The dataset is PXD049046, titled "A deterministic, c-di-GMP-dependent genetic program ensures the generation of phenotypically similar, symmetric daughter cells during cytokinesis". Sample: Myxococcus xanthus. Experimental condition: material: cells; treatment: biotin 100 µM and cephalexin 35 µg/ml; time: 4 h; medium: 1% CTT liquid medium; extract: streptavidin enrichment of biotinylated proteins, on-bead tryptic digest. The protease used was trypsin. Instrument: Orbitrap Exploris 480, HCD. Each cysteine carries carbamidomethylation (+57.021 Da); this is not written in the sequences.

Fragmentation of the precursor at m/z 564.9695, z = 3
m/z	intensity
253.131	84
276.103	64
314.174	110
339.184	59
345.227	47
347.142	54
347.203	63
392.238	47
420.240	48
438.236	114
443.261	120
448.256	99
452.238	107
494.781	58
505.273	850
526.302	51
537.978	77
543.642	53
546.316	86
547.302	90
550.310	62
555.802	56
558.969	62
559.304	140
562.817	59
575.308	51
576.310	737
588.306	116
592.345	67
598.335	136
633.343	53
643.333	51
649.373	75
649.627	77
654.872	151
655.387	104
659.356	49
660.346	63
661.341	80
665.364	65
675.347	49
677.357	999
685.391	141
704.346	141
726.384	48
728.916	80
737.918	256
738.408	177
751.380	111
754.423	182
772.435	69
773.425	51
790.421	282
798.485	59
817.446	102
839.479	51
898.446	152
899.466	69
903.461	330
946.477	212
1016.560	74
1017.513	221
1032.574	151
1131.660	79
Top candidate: AM[+15.9949]GASKVELLTAGTTAR
How sure: 0.99
Runners-up: none found
Modifications: oxidation on M2
Elemental formula: C70H125N21O25S
Matched intensity: 58%
Backbone bonds with an ion: 11 of 16
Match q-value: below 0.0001
Protein: Lipoprotein (BHS09_33705, A0AAE6KWT9)
Observed mass: 1691.887 Da
Annotated peaks: {"y3": 347.203, "y4": 448.256, "y5": 505.273, "y6": 576.310, "y7": 677.357, "y7^2": 339.184, "y10": 1032.574, "y11": 1131.660, "y15^2": 737.918, "b3": 276.103, "b4": 347.142, "b7": 661.341, "b9": 903.461, "b9^2": 452.238, "b10": 1016.560, "b11^2": 559.304, "y7-H2O": 659.356, "y7-NH3": 660.346, "y8-H2O": 772.435, "y8-NH3": 773.425, "y9-H2O^2": 443.261, "y13-NH3^2": 665.364, "y15-H2O^2": 728.916, "b7-H2O": 643.333, "b8-CH4SO": 726.384, "b16-NH3^2": 751.380, "a7": 633.343, "p-CH4SO^3": 543.642, "p-H2O^3": 558.969}